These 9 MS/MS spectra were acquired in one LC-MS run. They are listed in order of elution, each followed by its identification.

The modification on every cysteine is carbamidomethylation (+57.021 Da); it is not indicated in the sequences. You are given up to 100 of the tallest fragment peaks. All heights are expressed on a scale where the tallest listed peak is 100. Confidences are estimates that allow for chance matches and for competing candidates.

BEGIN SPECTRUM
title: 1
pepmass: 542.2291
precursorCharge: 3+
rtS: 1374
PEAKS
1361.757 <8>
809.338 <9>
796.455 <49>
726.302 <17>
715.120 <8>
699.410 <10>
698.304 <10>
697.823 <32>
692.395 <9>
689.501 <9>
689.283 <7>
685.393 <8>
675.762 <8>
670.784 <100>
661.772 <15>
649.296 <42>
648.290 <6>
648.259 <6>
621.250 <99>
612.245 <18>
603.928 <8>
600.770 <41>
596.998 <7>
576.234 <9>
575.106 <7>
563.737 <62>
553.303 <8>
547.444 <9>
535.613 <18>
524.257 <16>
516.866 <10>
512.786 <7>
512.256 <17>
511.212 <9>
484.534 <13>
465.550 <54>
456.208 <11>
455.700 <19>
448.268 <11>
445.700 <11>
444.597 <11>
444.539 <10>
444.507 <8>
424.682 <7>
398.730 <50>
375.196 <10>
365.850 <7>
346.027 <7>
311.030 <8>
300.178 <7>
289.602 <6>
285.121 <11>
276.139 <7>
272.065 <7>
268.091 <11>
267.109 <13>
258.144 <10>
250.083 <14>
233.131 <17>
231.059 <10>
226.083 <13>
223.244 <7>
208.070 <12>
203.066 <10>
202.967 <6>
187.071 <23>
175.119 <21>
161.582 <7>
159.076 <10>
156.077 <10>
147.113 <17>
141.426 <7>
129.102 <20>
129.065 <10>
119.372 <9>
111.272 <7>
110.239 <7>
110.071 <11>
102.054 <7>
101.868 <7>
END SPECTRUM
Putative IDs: {"[+42.0106]-NQVDSETHCHAER": 0.99}
Order not shown by the fragments: N1-Q2, S5-E6, H8-C9, A11-E12
Matched peaks: y11++ (670.784), y10++ (621.250), y9++ (563.737), y1 (175.119), y7++ (455.700), y10-H2O++ (612.245), y4 (512.256), y12-NH3++ (726.302), b2-H2O (267.109), b2 (285.121), b2-NH3 (268.091), immonium H (110.071), a1 (129.065), y3 (375.196), y8-H2O++ (511.212), y6 (809.338), immonium E (102.054)

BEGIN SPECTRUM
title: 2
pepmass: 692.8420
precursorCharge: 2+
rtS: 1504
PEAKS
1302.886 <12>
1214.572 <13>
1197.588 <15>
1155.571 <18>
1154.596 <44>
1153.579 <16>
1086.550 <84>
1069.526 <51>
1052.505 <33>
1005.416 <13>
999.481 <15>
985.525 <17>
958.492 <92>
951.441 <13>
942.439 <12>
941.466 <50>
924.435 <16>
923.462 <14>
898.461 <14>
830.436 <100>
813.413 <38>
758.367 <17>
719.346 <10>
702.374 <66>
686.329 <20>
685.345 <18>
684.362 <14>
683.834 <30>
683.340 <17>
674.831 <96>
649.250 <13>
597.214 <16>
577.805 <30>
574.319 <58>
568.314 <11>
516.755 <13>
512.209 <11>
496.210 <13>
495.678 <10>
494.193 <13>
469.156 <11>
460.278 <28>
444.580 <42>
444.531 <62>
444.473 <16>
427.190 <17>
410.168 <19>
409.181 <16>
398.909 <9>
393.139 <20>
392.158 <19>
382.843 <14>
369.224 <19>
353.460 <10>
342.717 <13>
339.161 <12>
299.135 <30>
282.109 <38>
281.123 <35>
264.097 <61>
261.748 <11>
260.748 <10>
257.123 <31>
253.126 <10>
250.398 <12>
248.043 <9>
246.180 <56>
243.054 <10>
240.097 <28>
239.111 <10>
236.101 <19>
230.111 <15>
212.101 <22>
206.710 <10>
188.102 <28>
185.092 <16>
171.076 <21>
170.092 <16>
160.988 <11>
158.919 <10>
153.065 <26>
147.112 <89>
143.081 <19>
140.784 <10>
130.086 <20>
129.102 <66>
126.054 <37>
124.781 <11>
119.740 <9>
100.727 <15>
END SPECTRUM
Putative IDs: {"[+42.0106]-QQQQQQNDVVK": 0.99}
Order not shown by the fragments: D8-V9
Matched peaks: y7 (830.436), y8 (958.492), y1 (147.112), y9 (1086.550), y1-H2O (129.102), y6 (702.374), y5 (574.319), y2 (246.180), y9-NH3 (1069.526), y8-NH3 (941.466), b2-NH3 (282.109), y7-NH3 (813.413), b2-H2O (281.123), int(QQ) (257.123), parent-H2O++ (683.834), b2 (299.135), y4 (460.278), b1 (171.076), y1-NH3 (130.086), b3-NH3 (410.168), a1 (143.081), y6-NH3 (685.345), b3 (427.190), b3-H2O (409.181), y10-NH3 (1197.588), y6-H2O (684.362)

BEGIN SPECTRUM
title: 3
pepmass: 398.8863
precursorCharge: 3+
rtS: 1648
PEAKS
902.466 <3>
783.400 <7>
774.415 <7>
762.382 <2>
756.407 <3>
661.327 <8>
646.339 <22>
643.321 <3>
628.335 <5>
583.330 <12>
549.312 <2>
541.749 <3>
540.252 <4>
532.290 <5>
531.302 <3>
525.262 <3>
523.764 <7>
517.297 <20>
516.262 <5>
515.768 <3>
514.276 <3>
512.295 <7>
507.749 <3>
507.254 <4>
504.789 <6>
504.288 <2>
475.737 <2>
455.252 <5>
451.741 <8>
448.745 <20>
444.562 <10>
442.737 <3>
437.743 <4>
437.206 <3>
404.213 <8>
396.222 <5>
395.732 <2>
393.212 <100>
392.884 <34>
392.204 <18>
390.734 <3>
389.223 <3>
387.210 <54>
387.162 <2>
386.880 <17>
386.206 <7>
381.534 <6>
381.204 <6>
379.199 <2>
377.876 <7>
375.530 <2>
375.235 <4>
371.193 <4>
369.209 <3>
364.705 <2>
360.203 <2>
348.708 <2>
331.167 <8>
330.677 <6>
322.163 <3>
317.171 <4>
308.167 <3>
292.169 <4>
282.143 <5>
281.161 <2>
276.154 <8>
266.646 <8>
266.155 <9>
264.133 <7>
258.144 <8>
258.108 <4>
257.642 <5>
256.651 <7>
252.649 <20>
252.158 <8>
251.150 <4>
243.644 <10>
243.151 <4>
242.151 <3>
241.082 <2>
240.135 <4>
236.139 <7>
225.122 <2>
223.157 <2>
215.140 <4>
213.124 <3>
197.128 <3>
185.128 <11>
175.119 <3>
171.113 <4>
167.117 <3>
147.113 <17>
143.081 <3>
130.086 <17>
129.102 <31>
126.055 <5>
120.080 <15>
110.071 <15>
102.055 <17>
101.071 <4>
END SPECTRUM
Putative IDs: {"[+42.0106]-QKLHELQEK": 0.99}
Order not shown by the fragments: Q1-K2
Matched peaks: parent-NH3+++ (393.212), parent-H2O+++ (392.884), y1-H2O (129.102), y5 (646.339), y4 (517.297), y7++ (448.745), y6++ (392.204), y1 (147.113), immonium E (102.055), y1-NH3 (130.086), immonium H (110.071), b4-H2O++ (266.155), y2 (276.154), y2-H2O (258.144), b5-NH3++ (331.167), b5-NH3 (661.327), b7-NH3++ (451.741), b4-NH3++ (266.646), y3 (404.213), b6-NH3 (774.415), y3-H2O (386.206), y6 (783.400), b5-H2O++ (330.677), b8-NH3++ (516.262), b4-NH3 (532.290), b2-NH3 (282.143), b6++ (396.222), y5-H2O (628.335), int(LH) (251.150), int(QE) (258.108), immonium Q (101.071), int(ELQ) (371.193), int(LQ) (242.151), b8-H2O++ (515.768), b7-NH3 (902.466), b4-H2O (531.302), a1 (143.081), int(LH-CO) (223.157), b4 (549.312), b2-H2O (281.161)

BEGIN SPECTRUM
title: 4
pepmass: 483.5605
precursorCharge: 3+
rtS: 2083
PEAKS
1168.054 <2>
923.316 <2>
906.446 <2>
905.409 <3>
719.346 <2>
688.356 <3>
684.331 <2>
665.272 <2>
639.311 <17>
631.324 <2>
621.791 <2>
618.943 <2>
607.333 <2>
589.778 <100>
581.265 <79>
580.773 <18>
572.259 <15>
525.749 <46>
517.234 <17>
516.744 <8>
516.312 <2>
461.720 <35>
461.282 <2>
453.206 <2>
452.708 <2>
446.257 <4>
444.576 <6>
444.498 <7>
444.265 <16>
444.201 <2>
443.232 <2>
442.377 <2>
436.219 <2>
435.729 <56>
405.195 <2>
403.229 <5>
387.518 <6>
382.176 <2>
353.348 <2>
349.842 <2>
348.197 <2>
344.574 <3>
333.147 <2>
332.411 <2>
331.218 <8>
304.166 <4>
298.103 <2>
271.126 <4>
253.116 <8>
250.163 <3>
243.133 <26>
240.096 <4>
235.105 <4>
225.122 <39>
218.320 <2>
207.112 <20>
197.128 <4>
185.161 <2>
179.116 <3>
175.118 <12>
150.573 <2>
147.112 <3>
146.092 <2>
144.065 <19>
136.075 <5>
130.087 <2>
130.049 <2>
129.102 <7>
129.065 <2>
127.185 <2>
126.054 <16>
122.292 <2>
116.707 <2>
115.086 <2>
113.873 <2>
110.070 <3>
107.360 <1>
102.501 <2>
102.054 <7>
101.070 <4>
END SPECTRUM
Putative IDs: {"[+42.0106]-EVQQGEEFERR": 0.99}
Order not shown by the fragments: G5-E7, F8-E9
Matched peaks: y9++ (589.778), y9-NH3++ (581.265), y8++ (525.749), y7++ (461.720), a2 (243.133), a1 (144.065), y9-H2O++ (580.773), y8-NH3++ (517.234), y10++ (639.311), y1 (175.118), b2-H2O (253.116), y8-H2O++ (516.744), y2 (331.218), immonium E (102.054), immonium Q (101.070), y4++ (304.166), b2 (271.126), y7-NH3 (905.409), y7-NH3++ (453.206), y5-NH3 (719.346), y3-NH3 (443.232), y4 (607.333)

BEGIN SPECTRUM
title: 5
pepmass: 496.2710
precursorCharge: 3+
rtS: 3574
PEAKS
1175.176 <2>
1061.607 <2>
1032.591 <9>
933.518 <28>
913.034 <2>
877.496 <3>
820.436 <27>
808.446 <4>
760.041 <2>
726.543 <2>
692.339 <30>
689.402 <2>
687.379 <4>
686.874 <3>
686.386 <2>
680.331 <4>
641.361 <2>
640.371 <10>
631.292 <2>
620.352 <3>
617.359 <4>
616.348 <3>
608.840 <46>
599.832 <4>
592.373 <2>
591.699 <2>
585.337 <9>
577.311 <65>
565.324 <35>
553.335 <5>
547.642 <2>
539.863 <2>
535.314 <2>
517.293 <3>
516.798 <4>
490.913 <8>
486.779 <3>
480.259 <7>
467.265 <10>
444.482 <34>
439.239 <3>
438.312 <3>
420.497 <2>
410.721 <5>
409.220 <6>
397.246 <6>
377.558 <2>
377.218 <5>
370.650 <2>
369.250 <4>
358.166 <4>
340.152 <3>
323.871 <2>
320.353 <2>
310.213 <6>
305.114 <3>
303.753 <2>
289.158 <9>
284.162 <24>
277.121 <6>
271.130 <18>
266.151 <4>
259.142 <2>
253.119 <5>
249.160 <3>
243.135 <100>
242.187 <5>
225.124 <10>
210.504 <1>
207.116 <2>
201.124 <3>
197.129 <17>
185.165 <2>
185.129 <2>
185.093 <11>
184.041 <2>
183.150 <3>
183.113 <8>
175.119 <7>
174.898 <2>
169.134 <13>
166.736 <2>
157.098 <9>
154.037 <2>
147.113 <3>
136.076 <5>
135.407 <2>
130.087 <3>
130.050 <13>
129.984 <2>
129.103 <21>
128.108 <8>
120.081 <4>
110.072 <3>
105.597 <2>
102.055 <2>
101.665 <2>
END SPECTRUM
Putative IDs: {"[+42.0106]-DISPVLKDPASFR": 0.99}
Order not shown by the fragments: D1-I2, S11-F12
Matched peaks: a2 (243.135), y5 (577.311), y11++ (608.840), y10++ (565.324), y6 (692.339), y8 (933.518), y7 (820.436), int(SPV) (284.162), b2 (271.130), int(PV) (197.129), int(PV-CO) (169.134), a1 (130.050), int(SP) (185.093), y8++ (467.265), int(SP-CO) (157.098), y9 (1032.591), y5++ (289.158), int(IS-H2O) (183.113), y1 (175.119), y4 (480.259), y3 (409.220), int(ISPV) (397.246), int(PVL) (310.213), b2-H2O (253.119), y10+++ (377.218), int(PVLKD) (553.335), y7++ (410.721), int(LK) (242.187), immonium F (120.081), int(SPV-H2O) (266.151), y9++ (516.798), y11-H2O++ (599.832), b3 (358.166), b3-H2O (340.152), int(PVLK) (438.312), int(IS) (201.124)

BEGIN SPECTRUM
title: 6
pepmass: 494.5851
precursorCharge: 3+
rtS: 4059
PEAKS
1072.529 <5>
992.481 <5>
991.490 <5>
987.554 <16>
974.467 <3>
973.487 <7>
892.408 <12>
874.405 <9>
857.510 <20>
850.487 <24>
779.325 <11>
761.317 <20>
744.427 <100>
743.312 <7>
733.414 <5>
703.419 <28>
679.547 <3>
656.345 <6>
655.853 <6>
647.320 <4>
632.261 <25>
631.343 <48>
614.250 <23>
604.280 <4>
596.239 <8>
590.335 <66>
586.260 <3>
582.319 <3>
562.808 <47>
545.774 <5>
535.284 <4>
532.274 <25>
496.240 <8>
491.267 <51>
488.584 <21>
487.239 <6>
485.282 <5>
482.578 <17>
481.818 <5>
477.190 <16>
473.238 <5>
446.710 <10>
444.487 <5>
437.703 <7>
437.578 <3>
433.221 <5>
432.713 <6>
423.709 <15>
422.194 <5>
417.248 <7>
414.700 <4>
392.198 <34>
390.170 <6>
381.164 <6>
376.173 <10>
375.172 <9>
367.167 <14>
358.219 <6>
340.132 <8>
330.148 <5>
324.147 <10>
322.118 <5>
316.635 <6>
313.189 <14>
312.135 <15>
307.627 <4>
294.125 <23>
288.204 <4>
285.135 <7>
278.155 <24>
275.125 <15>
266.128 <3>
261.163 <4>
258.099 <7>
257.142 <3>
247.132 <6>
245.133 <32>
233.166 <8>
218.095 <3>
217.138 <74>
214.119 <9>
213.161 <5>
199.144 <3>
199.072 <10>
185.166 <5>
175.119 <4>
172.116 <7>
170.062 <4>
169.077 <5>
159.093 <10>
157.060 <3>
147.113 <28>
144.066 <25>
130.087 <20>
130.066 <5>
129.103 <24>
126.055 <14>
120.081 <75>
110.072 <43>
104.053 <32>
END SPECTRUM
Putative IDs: {"[+42.0106]-EWHHFLVVNMK": 0.99}
Order not shown by the fragments: none
Matched peaks: immonium F (120.081), y5 (590.335), y4 (491.267), y9++ (562.808), immonium H (110.072), y3 (392.198), immonium M (104.053), y1 (147.113), y6 (703.419), b4 (632.261), a1 (144.066), y7 (850.487), y1-H2O (129.103), y2 (278.155), b4-H2O (614.250), parent-H2O+++ (488.584), y1-NH3 (130.087), b5-H2O (761.317), y8 (987.554), b3-H2O (477.190), int(HH) (275.125), int(VVN) (313.189), b6 (892.408), b5 (779.325), int(WH) (324.147), b6++ (446.710), immonium W (159.093), int(VN) (214.119), y3-NH3 (375.172), b6-H2O (874.405), int(FL-CO) (233.166), b7++ (496.240), b2-H2O (340.132), b6-H2O++ (437.703), int(HF) (285.135), b7-H2O (973.487), b5-H2O++ (381.164), int(HH-CO) (247.132), b4++ (316.635), b7-H2O++ (487.239), y10++ (655.853), b5++ (390.170), a2 (330.148), int(LV-CO) (185.166), b7 (991.490), int(HHF) (422.194), b8++ (545.774), b8-H2O (1072.529), int(LV) (213.161), b4-H2O++ (307.627), int(FL) (261.163), int(VV) (199.144), int(HF-CO) (257.142)

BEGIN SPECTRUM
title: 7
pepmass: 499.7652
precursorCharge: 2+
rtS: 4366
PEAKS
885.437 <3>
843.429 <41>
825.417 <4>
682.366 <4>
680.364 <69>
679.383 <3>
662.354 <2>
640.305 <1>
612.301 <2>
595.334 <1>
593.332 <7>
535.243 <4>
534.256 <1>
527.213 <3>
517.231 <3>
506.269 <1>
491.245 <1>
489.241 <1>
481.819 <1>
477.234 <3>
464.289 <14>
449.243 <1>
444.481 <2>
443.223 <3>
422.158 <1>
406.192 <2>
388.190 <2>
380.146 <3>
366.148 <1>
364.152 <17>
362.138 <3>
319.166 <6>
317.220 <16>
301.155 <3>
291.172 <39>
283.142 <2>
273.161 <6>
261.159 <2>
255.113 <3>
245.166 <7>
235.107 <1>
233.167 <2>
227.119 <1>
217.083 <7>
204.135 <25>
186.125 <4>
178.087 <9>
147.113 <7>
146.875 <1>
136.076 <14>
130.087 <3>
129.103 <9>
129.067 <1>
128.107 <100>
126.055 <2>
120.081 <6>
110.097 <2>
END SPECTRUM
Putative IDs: {"[+42.0106]-LYSEFLGK": 0.99}
Order not shown by the fragments: none
Matched peaks: a1 (128.107), y6 (680.364), y7 (843.429), a2 (291.172), y2 (204.135), int(SEF) (364.152), y3 (317.220), y4 (464.289), immonium Y (136.076), y1-H2O (129.103), int(SE) (217.083), y5 (593.332), y1 (147.113), immonium F (120.081), b2 (319.166), y7-H2O (825.417), y2-H2O (186.125), b4 (535.243), int(YSEF) (527.213), int(YSE) (380.146), b4-H2O (517.231), b2-H2O (301.155), int(SEFL) (477.234), y1-NH3 (130.087), int(YSE-H2O) (362.138), int(FL-CO) (233.167), y6-H2O (662.354), int(FL) (261.159), b3-H2O (388.190)

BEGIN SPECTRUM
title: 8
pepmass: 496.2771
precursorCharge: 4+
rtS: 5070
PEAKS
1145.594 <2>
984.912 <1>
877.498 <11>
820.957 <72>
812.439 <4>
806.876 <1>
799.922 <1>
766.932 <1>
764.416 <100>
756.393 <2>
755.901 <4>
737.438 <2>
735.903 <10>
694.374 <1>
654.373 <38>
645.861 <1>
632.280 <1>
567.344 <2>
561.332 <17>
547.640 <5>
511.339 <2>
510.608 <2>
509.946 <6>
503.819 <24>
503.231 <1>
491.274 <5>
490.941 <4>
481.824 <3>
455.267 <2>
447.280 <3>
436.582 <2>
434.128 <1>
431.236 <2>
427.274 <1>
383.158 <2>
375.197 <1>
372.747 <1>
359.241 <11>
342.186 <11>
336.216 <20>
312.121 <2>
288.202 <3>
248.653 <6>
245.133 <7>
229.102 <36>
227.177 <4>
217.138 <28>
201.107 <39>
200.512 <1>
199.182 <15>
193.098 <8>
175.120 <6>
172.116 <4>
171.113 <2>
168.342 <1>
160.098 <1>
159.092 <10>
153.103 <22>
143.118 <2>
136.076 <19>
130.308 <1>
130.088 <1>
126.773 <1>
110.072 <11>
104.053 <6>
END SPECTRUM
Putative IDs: {"PMILGYWDIRGLAHAIR": 0.99}
Order not shown by the fragments: P1-M2, G11-L12
Matched peaks: y13++ (764.416), y14++ (820.957), a2 (201.107), y11++ (654.373), b2 (229.102), int(MI-CO) (217.138), y9++ (503.819), y9+++ (336.216), immonium Y (136.076), y10++ (561.332), int(IL-CO) (199.182), y15++ (877.498), y3 (359.241), immonium H (110.072), b3 (342.186), y12++ (735.903), immonium W (159.092), int(MI) (245.133), y4++ (248.653), immonium M (104.053), y1 (175.120), y13+++ (509.946), y14+++ (547.640), y12+++ isotope (491.274), y12+++ (490.941), int(IL) (227.177), y13-NH3++ (755.901), b14++ (812.439), y2 (288.202), y8++ (447.280), y11+++ (436.582), b4 (455.267), int(LG-CO) (143.118), y7 (737.438), y5 (567.344), int(LG) (171.113), a4 (427.274), y11-NH3++ (645.861)

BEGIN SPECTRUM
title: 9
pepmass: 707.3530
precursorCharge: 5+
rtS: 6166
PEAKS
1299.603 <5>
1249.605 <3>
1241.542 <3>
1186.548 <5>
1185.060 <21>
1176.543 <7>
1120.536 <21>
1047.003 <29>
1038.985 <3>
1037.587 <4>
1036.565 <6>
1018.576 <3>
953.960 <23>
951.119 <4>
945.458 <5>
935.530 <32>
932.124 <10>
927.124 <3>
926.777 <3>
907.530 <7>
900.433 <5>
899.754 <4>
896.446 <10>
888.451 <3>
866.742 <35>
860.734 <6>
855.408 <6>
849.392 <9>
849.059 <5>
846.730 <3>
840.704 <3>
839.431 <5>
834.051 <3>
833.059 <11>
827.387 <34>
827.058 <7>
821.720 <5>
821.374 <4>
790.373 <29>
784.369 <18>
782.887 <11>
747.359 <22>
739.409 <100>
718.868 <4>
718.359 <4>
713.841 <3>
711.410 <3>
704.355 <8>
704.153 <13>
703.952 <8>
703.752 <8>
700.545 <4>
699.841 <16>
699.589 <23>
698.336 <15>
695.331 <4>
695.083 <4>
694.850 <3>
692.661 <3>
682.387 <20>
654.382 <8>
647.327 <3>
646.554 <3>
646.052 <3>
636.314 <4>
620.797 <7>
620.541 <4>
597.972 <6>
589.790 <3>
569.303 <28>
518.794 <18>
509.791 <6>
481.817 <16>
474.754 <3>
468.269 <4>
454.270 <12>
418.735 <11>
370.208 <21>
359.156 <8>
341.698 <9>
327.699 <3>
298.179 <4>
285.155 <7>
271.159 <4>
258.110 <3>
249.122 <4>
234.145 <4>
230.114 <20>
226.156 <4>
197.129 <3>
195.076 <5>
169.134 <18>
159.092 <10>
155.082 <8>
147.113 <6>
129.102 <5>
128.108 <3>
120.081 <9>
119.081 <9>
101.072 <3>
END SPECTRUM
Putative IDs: {"[+42.0106]-LREQLGPVTQEFWDNLEKETEGLRQEMSK": 0.99}
Order not shown by the fragments: L1-Q4, K18-E19, T20-E21, G22-M27
Matched peaks: b6 (739.409), y21+++ (866.742), b8 (935.530), y19+++ (790.373), y17++ (1047.003), b4 (569.303), y16++ (953.960), y18+++ (747.359), y19++ (1185.060), y18++ (1120.536), b6++ (370.208), int(TQ) (230.114), b5 (682.387), int(PV-CO) (169.134), b9++ (518.794), y17+++ (698.336), parent-NH3^5 isotope (704.153), b7++ (418.735), y13++ (782.887), y20+++ (833.059), y15++ (896.446), y23+++ (932.124), immonium W (159.092), b5++ (341.698), immonium F (120.081), parent-NH3^5 (703.952), int(GP) (155.082), parent-H2O^5 (703.752), int(TQE) (359.156), parent-NH3^5 2nd isotope (704.355), b4++ (285.155), y19-NH3++ (1176.543), a8 (907.530), y1 (147.113), y15+++ (597.972), b9-H2O++ (509.791), y16-NH3++ (945.458), y21++ (1299.603), y14++ (839.431), y1-H2O (129.102), y12++ (718.359), y2 (234.145), y24+++ (951.119), y16+++ (636.314), b8++ (468.269), y22+++ (899.754), a6 (711.410), y8++ (474.754), int(EQ) (258.110), y10++ (589.790), b9-H2O (1018.576), immonium Q (101.072), int(PV) (197.129), a1 (128.108)

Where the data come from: This one is from Homo sapiens. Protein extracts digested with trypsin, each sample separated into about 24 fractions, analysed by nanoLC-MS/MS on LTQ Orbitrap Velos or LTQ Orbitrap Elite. Protease used: trypsin. MS2 fragmentation method: HCD.